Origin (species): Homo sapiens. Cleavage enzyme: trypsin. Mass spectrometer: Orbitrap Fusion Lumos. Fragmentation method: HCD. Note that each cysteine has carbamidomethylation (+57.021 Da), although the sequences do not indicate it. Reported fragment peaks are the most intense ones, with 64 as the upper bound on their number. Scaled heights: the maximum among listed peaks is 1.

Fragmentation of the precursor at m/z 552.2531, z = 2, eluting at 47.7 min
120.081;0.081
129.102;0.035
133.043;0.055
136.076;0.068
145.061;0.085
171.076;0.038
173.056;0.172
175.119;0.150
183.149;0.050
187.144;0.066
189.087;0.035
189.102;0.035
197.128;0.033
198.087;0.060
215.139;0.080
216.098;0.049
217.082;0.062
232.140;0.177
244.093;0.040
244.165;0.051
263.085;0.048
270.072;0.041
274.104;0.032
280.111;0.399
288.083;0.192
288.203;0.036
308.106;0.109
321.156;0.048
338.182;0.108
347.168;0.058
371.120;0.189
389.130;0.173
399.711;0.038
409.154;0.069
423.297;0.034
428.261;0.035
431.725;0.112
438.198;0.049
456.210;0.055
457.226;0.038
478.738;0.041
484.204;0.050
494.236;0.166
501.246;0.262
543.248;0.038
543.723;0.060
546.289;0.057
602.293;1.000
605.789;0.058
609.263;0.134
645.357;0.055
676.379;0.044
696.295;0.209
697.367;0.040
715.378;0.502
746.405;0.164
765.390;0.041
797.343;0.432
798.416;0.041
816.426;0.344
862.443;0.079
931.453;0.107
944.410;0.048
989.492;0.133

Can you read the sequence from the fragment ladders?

A precursor at m/z 552.2531 with charge 2+ means a neutral mass of 1102.492 Da.

y series (read from the C-terminus; start 19.018, water plus a proton):
y1 175.119: +156.101 = R
y2 338.182: +163.063 = Y
y3 501.246: +163.064 = Y
y4 602.293: +101.047 = T
y5 715.378: +113.085 = L/I
y6 816.426: +101.048 = T
y7 931.453: +115.027 = maybe D
Gap between the last y ion and the whole peptide (MH+): 172.05 = possibly D + G

b ladder, starting at 1.007 for a proton, read from the N-terminus:
b2 173.056: +172.049 = possibly D + G
b3 288.083: +115.027 = maybe D
b4 389.130: +101.047 = T

These singly charged ions give only part of the sequence: {172.049}{115.027}TLTYYR. Leu and Ile weigh the same, so both are written L.

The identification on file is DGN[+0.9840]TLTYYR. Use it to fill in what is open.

DG weighs 172.048, for the gap of 172.049.
N[+0.9840] weighs 115.027, for the gap of 115.027.
The peptide's calculated mass is 1102.493 Da.

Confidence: 0.99
Interpreted peaks: immonium Y 136.08 | a2 145.06 | b2 173.06 | y1 175.12 | int(TL-CO) 187.14 | int(N[+0.9840]T-CO) 189.09 | int(TL-H2O) 197.13 | int(TL) 215.14 | int(N[+0.9840]T) 217.08 | b3-H2O 270.07 | int(GN[+0.9840]T) 274.10 | b3 288.08 | y2-NH3 321.16 | y2 338.18 | b4-H2O 371.12 | b4 389.13 | y6-H2O^2 399.71 | y7-H2O^2 457.23 | b5-H2O 484.20 | y3 501.25 | prec-H2O^2 543.25 | y4 602.29 | y5-H2O 697.37 | y5 715.38 | y6-H2O 798.42 | y6 816.43 | y7 931.45